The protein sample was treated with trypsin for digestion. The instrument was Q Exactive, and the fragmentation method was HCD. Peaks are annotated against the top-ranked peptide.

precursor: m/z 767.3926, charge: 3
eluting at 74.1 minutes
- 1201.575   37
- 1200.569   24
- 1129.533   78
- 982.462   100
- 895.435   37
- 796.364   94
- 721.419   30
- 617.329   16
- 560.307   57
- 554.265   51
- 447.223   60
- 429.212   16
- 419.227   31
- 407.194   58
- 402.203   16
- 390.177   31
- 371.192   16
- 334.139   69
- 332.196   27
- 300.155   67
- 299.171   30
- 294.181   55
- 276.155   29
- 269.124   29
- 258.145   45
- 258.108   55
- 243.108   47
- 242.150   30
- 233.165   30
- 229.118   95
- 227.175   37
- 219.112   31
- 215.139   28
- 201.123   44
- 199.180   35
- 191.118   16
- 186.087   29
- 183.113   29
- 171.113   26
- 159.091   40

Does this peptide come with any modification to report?
No modification to report.

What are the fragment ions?
276.155 → y2
407.194 → y3
554.265 → y4
796.364 → y6
895.435 → y7
982.462 → y8
1129.533 → y9
1200.569 → y10
229.118 → b2
300.155 → b3
447.223 → b4
560.307 → b5
258.145 → y2-H2O
269.124 → y4-NH3++
429.212 → b4-H2O
201.123 → a2
419.227 → a4
171.113 → internal LG
191.118 → internal AF-CO
199.180 → internal LL-CO
219.112 → internal AF
227.175 → internal LL
242.150 → internal LQ
243.108 → internal NQ
258.108 → internal QE
299.171 → internal GLQ
332.196 → internal AFL
334.139 → internal DAF
371.192 → internal LQE
390.177 → internal NQF

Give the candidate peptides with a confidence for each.
1. LDAFLLGLQEAFSVNQFMEK: 99%